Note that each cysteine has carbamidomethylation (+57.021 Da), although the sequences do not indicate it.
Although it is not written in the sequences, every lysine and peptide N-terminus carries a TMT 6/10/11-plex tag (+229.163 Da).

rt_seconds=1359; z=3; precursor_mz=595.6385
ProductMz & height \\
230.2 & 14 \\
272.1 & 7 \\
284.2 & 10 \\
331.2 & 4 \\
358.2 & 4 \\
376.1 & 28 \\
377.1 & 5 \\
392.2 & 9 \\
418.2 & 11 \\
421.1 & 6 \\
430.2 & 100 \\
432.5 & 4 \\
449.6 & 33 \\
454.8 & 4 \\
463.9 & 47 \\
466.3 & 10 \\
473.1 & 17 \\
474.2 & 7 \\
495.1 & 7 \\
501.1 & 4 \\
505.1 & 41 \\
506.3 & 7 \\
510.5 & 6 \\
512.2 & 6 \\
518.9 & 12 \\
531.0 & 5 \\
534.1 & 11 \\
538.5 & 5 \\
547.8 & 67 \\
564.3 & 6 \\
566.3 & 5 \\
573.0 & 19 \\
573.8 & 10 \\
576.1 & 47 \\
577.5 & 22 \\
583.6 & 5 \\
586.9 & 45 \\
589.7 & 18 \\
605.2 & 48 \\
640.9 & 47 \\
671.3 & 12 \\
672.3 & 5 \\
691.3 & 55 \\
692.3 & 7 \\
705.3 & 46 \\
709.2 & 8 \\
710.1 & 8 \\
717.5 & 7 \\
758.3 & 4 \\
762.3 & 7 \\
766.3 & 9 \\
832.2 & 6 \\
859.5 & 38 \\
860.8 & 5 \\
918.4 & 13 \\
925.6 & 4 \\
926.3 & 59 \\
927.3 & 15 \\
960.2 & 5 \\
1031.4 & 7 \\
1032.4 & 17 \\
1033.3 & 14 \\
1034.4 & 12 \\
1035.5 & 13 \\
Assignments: y_1 (376.1), y_2 (505.1), y_3 (576.1), y_4 (691.3), y_5 (762.3), y_6 (859.5), y_6 2+ (430.2), b_2 (495.1), b_4 (709.2), b_5 (766.3), b_6 (926.3), b_6 2+ (463.9), b_7 2+ (512.2), b_8 2+ (547.8), b_9 2+ (605.2), b_10 2+ (640.9), b_11 2+ (705.3), y_1-H2O (358.2), a_3 (566.3), p-H2O 3+ (589.7), y_1 isotope (377.1), y_2 isotope (506.3), y_4 isotope (692.3), b_6 isotope (927.3)
Best match: HQVN[Deamidated]GCPADAEK
Confidence: probable
Mods: deamidation on N4; Precursor mass error: +0.4 ppm; Intensity explained: 63%; Bonds covered: 9 of 11; Precursor neutral mass: 1783.894 Da; Residues the ladder does not order: H1-Q2, V3-N4

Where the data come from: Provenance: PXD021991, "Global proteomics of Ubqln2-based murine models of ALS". The study covers Homo sapiens and Mus musculus. Recorded for this sample: material: hippocampus; tmt channels: Ubqln2 knockout and wild type littermates mixed; method: TMT10-plex SPS-MS3, Orbitrap Fusion; fraction: 6. The digestion used trypsin. Fragmentation by CID. Fragment masses are of low resolution, good to about 0.5 m/z.